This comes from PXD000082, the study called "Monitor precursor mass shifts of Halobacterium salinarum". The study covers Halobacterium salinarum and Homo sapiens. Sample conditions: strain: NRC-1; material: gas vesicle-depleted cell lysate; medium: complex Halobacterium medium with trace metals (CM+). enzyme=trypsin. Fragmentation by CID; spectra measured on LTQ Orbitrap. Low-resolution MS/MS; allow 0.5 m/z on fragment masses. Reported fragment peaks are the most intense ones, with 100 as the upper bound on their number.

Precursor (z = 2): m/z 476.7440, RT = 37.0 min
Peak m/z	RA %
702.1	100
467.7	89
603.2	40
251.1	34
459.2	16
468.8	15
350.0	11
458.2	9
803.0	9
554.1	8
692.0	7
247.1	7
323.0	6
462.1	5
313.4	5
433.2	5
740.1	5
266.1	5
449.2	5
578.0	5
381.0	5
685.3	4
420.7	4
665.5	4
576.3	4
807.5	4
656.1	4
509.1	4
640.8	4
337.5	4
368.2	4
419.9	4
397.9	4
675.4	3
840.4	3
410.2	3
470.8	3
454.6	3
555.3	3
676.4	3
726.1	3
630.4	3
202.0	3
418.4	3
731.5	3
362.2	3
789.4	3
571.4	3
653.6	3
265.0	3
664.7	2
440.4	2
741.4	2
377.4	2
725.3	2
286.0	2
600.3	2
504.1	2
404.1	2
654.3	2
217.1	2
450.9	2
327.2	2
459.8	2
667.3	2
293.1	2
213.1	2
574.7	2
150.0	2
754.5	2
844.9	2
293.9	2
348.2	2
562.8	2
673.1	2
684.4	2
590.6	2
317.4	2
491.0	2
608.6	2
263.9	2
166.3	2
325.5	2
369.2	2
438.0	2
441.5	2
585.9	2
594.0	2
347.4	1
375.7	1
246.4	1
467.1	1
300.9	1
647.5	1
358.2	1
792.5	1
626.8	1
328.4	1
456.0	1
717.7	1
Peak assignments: y2 (251.1); y3 (350.0); y4 (449.2); b4 (504.1); b5 (603.2); b6 (702.1); b7 (803.0); b6-NH3 (685.3); a3 (362.2); precursor-H2O++ (467.7)
Match: FLENVVTM (prob. 0.98)
Mods: none
Chemical formula: C43H69N9O13S
Backbone bonds with an ion: 4 of 7
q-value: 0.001
Protein's organism: Halobacterium salinarum
Observed mass: 951.473 Da
Order not shown by the fragments: F1-N4